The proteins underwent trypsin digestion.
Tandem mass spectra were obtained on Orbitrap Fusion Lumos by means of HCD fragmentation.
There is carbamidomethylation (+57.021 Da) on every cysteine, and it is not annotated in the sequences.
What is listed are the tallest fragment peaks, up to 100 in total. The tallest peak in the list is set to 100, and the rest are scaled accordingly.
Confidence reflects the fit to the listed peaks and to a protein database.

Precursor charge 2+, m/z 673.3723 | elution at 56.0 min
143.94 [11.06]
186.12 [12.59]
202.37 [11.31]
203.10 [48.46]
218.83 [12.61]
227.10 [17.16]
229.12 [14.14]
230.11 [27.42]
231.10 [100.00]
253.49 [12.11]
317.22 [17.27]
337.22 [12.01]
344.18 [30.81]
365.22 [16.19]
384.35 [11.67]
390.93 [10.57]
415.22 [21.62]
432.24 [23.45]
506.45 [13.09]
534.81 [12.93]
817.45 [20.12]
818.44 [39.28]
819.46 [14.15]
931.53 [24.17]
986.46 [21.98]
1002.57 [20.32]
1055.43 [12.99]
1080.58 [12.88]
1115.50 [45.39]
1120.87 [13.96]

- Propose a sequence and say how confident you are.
  TEIAISWIN(deam)GLK, probability 0.99

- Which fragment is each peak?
  y3 at 317.22, y4 at 432.24, y7 at 818.44, y8 at 931.53, b2 at 231.10, b3 at 344.18, b4 at 415.22, a2 at 203.10, int(IN(deam)) at 229.12